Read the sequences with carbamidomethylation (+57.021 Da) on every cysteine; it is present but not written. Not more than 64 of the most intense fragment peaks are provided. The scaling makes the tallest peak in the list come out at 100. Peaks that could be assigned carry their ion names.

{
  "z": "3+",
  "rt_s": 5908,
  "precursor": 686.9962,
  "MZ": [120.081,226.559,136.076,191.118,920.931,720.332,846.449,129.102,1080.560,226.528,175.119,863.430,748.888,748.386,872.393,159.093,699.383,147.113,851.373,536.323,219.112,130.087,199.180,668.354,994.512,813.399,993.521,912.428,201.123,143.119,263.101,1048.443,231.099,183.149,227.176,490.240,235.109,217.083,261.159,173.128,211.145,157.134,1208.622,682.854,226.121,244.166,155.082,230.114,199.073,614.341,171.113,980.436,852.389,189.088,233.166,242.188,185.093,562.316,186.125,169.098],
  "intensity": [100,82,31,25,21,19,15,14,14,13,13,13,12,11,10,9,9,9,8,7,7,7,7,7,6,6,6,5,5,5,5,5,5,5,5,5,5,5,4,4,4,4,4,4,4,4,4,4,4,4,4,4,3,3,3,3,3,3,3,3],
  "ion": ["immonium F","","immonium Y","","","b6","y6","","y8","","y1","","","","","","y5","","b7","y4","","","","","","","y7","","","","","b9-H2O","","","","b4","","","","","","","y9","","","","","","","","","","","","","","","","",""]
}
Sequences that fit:
#1 RAFDTEMQSFFYLFTR (confidence 99%)
Modifications: none
Elemental formula: C96H135N23O26S
Precursor neutral mass: 2057.967 Da
Order not shown by the fragments: R1-D4, T5-E6, L13-T15

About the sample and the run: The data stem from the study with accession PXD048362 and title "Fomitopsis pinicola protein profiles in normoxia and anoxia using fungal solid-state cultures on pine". The sample was taken from Fomitopsis pinicola. Proteins were subjected to digestion with trypsin. Which instrument? Orbitrap Exploris 480.